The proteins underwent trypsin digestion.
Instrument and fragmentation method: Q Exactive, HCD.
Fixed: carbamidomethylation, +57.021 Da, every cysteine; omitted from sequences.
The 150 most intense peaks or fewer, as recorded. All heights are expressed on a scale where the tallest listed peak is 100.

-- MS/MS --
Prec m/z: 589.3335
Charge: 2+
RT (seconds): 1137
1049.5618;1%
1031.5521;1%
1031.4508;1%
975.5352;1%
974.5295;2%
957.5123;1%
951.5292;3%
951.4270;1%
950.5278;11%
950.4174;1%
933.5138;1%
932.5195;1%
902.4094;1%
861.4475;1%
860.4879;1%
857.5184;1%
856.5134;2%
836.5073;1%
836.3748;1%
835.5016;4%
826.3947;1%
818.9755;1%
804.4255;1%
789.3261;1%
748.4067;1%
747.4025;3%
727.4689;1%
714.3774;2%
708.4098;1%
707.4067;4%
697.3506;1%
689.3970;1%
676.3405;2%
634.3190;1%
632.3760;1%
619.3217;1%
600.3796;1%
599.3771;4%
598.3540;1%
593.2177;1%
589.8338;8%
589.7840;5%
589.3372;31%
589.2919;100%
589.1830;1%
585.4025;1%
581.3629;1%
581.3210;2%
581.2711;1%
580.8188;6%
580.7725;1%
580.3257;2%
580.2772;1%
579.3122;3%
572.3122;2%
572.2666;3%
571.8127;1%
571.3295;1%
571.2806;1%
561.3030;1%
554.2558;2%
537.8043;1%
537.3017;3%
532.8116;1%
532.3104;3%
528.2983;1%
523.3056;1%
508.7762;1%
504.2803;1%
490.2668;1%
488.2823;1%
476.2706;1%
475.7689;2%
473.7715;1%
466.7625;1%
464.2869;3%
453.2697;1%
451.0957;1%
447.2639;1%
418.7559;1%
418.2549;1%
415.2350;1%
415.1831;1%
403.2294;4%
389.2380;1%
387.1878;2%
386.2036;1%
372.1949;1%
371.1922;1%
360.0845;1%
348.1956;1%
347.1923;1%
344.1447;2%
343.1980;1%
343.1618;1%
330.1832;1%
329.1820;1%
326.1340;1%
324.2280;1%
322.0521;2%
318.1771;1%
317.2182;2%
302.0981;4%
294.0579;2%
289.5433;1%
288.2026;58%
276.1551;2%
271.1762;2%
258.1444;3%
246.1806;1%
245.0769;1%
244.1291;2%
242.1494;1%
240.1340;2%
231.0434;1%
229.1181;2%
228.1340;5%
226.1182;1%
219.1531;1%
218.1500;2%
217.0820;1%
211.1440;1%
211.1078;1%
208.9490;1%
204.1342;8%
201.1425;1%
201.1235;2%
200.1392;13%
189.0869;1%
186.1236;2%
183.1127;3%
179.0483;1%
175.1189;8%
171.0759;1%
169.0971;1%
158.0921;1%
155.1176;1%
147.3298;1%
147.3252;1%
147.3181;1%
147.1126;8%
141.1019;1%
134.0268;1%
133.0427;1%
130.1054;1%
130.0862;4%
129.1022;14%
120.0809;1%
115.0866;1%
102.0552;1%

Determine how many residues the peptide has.
10 residues in total.

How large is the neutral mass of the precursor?
By the relation M = (m/z − 1.00728) × 2, M is 1176.652 Da.

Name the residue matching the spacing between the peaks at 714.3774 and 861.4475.
A difference of 147.0701 is observed; it matches phenylalanine (F), residue mass 147.0684.

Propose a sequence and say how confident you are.
1. NLDKKDFLGK, 0.99

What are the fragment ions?
147.11 [y1 +K]; 204.13 [y2 +G]; 317.22 [y3 +L]; 464.29 [y4 +F]; 579.31 [y5 +D]; 707.41 [y6 +K]; 835.50 [y7 +K]; 418.25 [y7 2+]; 950.53 [y8 +D]; 475.77 [y8 2+]; 532.31 [y9 2+ +L]; 228.13 [b2 +NL]; 343.16 [b3 +D]; 714.38 [b6 +KKD]; 861.45 [b7 +F]; 974.53 [b8 +L]; 1031.55 [b9 +G]; 129.10 [y1-H2O]; 130.09 [y1-NH3]; 186.12 [y2-H2O]; 447.26 [y4-NH3]; 561.30 [y5-H2O]; 689.40 [y6-H2O]; 932.52 [y8-H2O]; 466.76 [y8-H2O 2+]; 523.31 [y9-H2O 2+]; 211.11 [b2-NH3]; 326.13 [b3-NH3]; 697.35 [b6-NH3]; 200.14 [a2]; 580.33 [precursor-H2O 2+]; 580.82 [precursor-NH3 2+]; 504.28 [internal KDFL]; 120.08 [immonium F]; 130.11 [y1-H2O 13C]; 201.14 [a2 13C]; 418.76 [y7 2+ 13C]; 476.27 [y8 2+ 13C]; 532.81 [y9 2+ 13C]; 581.32 [precursor-NH3 2+ 13C]; 708.41 [y6 13C]; 836.51 [y7 13C]; 951.53 [y8 13C]; 975.54 [b8 13C]
Another precursor seems to contribute: LNNCGMGIGGGK, charge 2, m/z 589.28; its peaks: 318.18 [y4]; 488.28 [y6]; 619.32 [y7]; 676.34 [y8]; 836.37 [y9]; 950.42 [y10]